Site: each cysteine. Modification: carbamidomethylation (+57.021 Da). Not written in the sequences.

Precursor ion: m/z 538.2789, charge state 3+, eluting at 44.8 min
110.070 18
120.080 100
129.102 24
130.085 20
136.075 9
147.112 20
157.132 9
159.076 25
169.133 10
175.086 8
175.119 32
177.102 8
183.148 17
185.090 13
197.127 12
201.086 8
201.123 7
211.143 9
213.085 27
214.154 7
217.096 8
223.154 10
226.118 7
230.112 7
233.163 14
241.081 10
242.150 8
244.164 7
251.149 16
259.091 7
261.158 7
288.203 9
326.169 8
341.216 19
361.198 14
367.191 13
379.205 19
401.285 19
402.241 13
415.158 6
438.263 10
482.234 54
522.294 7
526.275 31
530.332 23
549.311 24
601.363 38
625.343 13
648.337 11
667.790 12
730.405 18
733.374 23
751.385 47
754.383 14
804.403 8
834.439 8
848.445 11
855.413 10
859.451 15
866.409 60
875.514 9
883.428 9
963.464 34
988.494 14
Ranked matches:
#1 HLQFVEEEAELLR | 0.99
PTMs: none
Elemental formula: C72H113N19O23
Mass error: -6.7 ppm
Intensity explained: 46%
Measured neutral mass: 1611.815 Da
Ion assignments: Imm-H (110.070), Imm-F (120.080), y1 (175.119), internal-EA (201.086), internal-LQ-CO (214.154), a2 (223.154), internal-EE-H2O (241.081), internal-LQ (242.150), b2 (251.149), internal-EE (259.091), y2 (288.203), b3-H2O (361.198), b3 (379.205), y3 (401.285), b4 (526.275), y4 (530.332), y5 (601.363), b5 (625.343), y6 (730.405), b6 (754.383), y7 (859.451), b7-NH3 (866.409), b7 (883.428), y8 (988.494)

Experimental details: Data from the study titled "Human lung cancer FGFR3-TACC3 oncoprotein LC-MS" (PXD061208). Species: Homo sapiens. The study looks for interaction partners that may mediate oncogenesis driven by the FGFR3-TACC3 fusion in lung cancer. FLAG immunoprecipitates from A549 cells expressing FGFR3 or one of two FGFR3-TACC3 fusion variants (FTS, FTL) were analysed by label-free quantitative proteomics. Sample details: strain: A549; material: cell lysate immunoprecipitate; extract: anti-FLAG immunoprecipitation. Enzymatic digestion was performed using trypsin. Acquisition details: instrument Orbitrap Exploris 480, fragmentation HCD.